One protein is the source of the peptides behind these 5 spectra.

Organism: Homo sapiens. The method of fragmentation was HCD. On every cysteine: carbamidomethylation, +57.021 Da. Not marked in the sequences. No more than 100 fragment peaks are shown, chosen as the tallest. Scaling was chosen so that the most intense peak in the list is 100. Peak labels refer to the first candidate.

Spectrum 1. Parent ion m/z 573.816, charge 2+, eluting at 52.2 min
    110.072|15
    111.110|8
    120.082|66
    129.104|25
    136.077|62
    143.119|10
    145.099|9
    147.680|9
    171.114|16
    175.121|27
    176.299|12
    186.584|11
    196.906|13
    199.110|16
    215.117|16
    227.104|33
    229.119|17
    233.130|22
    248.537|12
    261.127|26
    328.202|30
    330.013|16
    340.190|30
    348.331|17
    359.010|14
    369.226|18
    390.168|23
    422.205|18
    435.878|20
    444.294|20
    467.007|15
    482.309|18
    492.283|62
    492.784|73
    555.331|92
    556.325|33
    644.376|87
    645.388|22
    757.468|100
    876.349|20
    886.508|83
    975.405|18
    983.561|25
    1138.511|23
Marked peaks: y1 +R 175.121, y4 +VLG 444.294, y6 +AE 644.376, y7 +L 757.468, y8 +E 886.508, y9 +P 983.561, y9 2+ 492.283, b2 +YP 261.127, b3 +E 390.168, y2-NH3 215.117, y3-NH3 328.202, y5-H2O 555.331, y5-NH3 556.325, a2 233.130, int LG-CO 143.119, int LG 171.114, int PE-CO 199.110, int PE 227.104, int EV 229.119, int PEL 340.190, immonium Y 136.077, y9 2+ isotope 492.784
Proposed peptides:
* YPELAEVLGR: 0.99

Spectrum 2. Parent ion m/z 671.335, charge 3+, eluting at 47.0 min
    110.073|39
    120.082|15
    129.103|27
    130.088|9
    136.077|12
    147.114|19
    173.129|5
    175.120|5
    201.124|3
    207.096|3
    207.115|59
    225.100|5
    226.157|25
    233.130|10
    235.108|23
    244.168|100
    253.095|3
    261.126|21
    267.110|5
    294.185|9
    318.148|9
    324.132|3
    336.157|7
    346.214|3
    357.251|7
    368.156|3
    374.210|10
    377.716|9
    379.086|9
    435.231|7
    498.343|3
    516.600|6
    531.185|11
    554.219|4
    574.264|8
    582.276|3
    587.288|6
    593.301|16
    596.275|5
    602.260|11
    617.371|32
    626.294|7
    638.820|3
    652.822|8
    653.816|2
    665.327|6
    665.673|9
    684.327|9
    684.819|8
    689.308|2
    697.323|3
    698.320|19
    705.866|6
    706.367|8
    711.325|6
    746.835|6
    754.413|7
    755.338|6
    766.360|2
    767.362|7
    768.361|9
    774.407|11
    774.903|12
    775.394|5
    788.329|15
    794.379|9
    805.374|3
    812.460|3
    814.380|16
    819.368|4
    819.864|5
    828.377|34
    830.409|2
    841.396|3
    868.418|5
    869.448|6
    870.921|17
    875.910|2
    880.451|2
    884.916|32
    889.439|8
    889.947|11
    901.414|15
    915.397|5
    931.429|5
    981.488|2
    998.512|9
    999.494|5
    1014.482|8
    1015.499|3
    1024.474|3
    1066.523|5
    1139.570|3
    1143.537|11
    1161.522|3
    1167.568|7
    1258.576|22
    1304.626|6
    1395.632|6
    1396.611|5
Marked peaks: y1 +K 147.114, y2 +P 244.168, y3 +I 357.251, y5 +PY 617.371, y6 +H 754.413, y6 2+ 377.716, y7 +D 869.448, y7 2+ 435.231, y8 +E 998.512, y12 2+ 705.866, y13 2+ +H 774.407, y15 2+ +TE 889.439, y15 3+ 593.301, b2 +SF 235.108, b3 +T 336.157, b5 +EH 602.260, b7 +GE 788.329, b8 +L 901.414, b9 +L 1014.482, b10 +E 1143.537, b11 +D 1258.576, b12 +H 1395.632, b12 2+ 698.320, b13 2+ +P 746.835, b14 2+ +Y 828.377, b15 2+ +I 884.916, y1-H2O 129.103, y1-NH3 130.088, y2-H2O 226.157, y8-NH3 981.488, y14-NH3 2+ 830.409, y15-H2O 2+ 880.451, b3-H2O 318.148, b12-H2O 2+ 689.308, b14-H2O 2+ 819.368, b15-H2O 2+ 875.910, a2 207.115, a5 574.264, precursor-H2O 3+ 665.327, int DH-CO 225.100, int PY-CO 233.130, int DH 253.095, int PY 261.126, int EH 267.110, int EHG 324.132, int TEH 368.156, int PYI 374.210, immonium H 110.073, immonium F 120.082, immonium Y 136.077, y12 2+ isotope 706.367, y13 2+ isotope 774.903, b14-H2O 2+ isotope 819.864, y15 2+ isotope 889.947
Proposed peptides:
* SFTEHGELLEDHPYIPK: 0.99

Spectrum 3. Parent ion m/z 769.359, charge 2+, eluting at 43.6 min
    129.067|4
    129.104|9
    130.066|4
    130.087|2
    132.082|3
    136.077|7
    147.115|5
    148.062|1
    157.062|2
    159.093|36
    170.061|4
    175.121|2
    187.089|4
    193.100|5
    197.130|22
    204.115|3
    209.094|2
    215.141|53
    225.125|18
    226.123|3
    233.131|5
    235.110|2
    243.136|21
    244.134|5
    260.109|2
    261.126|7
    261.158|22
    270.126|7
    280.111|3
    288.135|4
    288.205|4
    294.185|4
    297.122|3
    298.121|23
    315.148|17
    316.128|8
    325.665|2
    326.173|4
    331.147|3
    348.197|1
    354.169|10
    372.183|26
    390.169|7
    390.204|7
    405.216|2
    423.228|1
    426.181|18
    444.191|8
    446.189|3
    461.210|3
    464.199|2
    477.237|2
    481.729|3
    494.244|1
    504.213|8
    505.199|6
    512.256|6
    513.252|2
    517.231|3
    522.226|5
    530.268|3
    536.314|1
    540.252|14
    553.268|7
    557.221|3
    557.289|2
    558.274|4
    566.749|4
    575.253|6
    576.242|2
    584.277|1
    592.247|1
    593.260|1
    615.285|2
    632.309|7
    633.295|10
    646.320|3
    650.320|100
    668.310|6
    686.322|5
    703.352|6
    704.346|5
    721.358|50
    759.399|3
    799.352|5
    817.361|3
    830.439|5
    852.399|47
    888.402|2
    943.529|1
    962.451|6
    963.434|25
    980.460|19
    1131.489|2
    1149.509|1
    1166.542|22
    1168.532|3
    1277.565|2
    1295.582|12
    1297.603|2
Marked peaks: y1 +K 147.115, y2 +N 261.158, y3 +E 390.204, y4 +Y 553.268, y5 +P 650.320, y6 +A 721.358, y7 +M 852.399, y8 +Q 980.460, y9 +W 1166.542, y10 +E 1295.582, b2 +EI 243.136, b3 +E 372.183, b5 +WQ 686.322, b6 +M 817.361, b7 +A 888.402, b10 +PYE 1277.565, y1-H2O 129.104, y1-NH3 130.087, y2-NH3 244.134, y5-H2O 632.309, y5-NH3 633.295, y6-H2O 703.352, y8-H2O 962.451, y8-NH3 963.434, y8-H2O 2+ 481.729, y9-NH3 1149.509, b2-H2O 225.125, b3-H2O 354.169, b4-H2O 540.252, b5-H2O 668.310, b6-H2O 799.352, b9-NH3 1131.489, a2 215.141, int PY-CO 233.131, int QM 260.109, int PY 261.126, int WQ 315.148, int QMA 331.147, int PYE 390.169, int EWQ-H2O 426.181, int EWQ 444.191, int WQM 446.189, int APYE 461.210, int PYEN 504.213, int WQMA 517.231, immonium Y 136.077, immonium W 159.093
Proposed peptides:
* EIEWQMAPYENK: 0.99

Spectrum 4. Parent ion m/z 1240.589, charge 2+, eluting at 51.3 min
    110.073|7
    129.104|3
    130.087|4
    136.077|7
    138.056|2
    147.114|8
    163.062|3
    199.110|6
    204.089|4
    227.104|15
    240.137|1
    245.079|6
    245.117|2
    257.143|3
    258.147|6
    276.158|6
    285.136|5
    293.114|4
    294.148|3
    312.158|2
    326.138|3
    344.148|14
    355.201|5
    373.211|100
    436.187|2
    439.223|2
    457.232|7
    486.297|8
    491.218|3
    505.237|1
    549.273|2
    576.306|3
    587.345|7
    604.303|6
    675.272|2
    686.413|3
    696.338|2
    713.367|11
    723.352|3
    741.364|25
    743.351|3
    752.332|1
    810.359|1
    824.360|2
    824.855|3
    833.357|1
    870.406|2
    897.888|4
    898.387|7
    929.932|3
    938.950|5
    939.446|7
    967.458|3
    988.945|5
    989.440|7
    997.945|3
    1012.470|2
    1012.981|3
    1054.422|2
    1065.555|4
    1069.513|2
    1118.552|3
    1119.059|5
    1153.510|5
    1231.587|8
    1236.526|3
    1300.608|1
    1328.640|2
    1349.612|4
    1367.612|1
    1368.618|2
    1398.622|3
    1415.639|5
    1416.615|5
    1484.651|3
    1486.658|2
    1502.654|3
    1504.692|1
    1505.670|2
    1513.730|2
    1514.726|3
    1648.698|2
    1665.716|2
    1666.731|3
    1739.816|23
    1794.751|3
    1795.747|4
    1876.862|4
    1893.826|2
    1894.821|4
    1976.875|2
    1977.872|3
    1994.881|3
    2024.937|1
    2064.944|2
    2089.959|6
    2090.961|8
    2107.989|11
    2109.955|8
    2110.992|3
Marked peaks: y1 +K 147.114, y2 +E 276.158, y3 +P 373.211, y4 +I 486.297, y5 +T 587.345, y6 +V 686.413, y9 +SYE 1065.555, y13 1513.730, y15 +PE 1739.816, y15 2+ 870.406, y16 +H 1876.862, y16 2+ 938.950, y17 2+ +F 1012.470, y19 2+ +VI 1118.552, b2 +ED 245.079, b3 +V 344.148, b4 +I 457.232, b5 +F 604.303, b6 +H 741.364, b8 +PE 967.458, b11 +GEF 1300.608, b12 +D 1415.639, b13 +S 1502.654, b14 +Y 1665.716, b14 2+ 833.357, b15 +E 1794.751, b15 2+ 897.888, b16 +V 1893.826, b17 +T 1994.881, b17 2+ 997.945, b18 +I 2107.989, y1-H2O 129.104, y1-NH3 130.087, y2-H2O 258.147, y3-H2O 355.201, y16-H2O 2+ 929.932, b3-H2O 326.138, b4-H2O 439.223, b6-H2O 723.352, b13-H2O 1484.651, b14-H2O 2+ 824.360, b17-H2O 1976.875, b17-H2O 2+ 988.945, b18-H2O 2089.959, a5 576.306, a6 713.367, precursor-H2O 2+ 1231.587, int PE-CO 199.110, int PE 227.104, int FH-CO 257.143, int FH 285.136, int YE 293.114, int PEGEFD 675.272, immonium H 110.073, immonium Y 136.077, b14-H2O 2+ isotope 824.855, b15 2+ isotope 898.387, y16 2+ isotope 939.446, b17-H2O 2+ isotope 989.440, y19 2+ isotope 1119.059, y13 isotope 1514.726, b14 isotope 1666.731, b15 isotope 1795.747, b16 isotope 1894.821, b17-H2O isotope 1977.872, b18-H2O isotope 2090.961
Proposed peptides:
* EDVIFHPEGEFDSYEVTIPEK: 0.99

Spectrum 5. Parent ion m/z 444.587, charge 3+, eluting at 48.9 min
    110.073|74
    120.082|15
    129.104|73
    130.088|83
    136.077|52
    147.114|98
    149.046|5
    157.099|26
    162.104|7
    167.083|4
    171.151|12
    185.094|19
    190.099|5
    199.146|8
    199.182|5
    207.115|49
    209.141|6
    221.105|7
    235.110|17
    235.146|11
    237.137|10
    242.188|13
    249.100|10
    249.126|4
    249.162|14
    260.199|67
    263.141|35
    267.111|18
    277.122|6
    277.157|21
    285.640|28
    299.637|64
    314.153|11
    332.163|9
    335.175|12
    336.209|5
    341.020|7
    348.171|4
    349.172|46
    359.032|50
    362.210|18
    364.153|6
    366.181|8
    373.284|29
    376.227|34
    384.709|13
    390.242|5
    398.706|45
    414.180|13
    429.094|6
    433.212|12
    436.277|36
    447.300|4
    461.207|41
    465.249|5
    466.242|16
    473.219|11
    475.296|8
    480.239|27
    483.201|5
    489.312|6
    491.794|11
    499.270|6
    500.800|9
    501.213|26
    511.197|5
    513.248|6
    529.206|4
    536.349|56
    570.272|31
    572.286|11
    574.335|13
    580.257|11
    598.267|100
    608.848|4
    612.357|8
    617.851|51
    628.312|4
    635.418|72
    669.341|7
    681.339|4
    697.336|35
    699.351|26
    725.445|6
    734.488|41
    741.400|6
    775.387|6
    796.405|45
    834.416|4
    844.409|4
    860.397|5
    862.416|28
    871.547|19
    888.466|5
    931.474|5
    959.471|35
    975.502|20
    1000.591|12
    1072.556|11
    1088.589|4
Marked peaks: y1 +K 147.114, y2 +L 260.199, y3 +L 373.284, y4 +Y 536.349, y5 +V 635.418, y6 +V 734.488, y7 +H 871.547, y7 2+ 436.277, y8 +E 1000.591, y8 2+ 500.800, y9 2+ +F 574.335, y10 2+ +S 617.851, b2 +PS 185.094, b3 +F 332.163, b4 +E 461.207, b5 +H 598.267, b5 2+ 299.637, b6 +V 697.336, b6 2+ 349.172, b7 +V 796.405, b7 2+ 398.706, b8 +Y 959.471, b8 2+ 480.239, b9 +L 1072.556, y1-H2O 129.104, y1-NH3 130.088, y2-H2O 242.188, y8-H2O 2+ 491.794, y10-H2O 2+ 608.848, b2-H2O 167.083, b3-H2O 314.153, b5-H2O 580.257, a2 157.099, a4 433.212, a5 570.272, a6 669.341, a8 931.474, int VV-CO 171.151, int VV 199.146, int SF-CO 207.115, int HV-CO 209.141, int SF 235.110, int VY-CO 235.146, int HV 237.137, int EH-H2O 249.100, int FE-CO 249.126, int YL-CO 249.162, int VY 263.141, int EH 267.111, int FE 277.122, int YL 277.157, int EHV-H2O 348.171, int VVY 362.210, int SFE 364.153, int EHV 366.181, int VYL 376.227, int YLL 390.242, int FEH 414.180, int EHVV 465.249, int VVYL 475.296, int VYLL 489.312, int HVVY 499.270, int SFEH 501.213, int FEHV 513.248, immonium H 110.073, immonium F 120.082, immonium Y 136.077
Proposed peptides:
* PSFEHVVYLLK: 0.99

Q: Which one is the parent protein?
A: Disintegrin and metalloproteinase domain-containing protein 30 (ADAM30, Q9UKF2).

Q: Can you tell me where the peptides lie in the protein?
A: EDVIFHPEGEFDSYEVTIPEK (28-48), SFTEHGELLEDHPYIPK (92-108), PSFEHVVYLLK (153-163), EIEWQMAPYENK (178-189), YPELAEVLGR (266-275).

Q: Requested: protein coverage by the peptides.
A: 9%, that is 71 of 790 residues.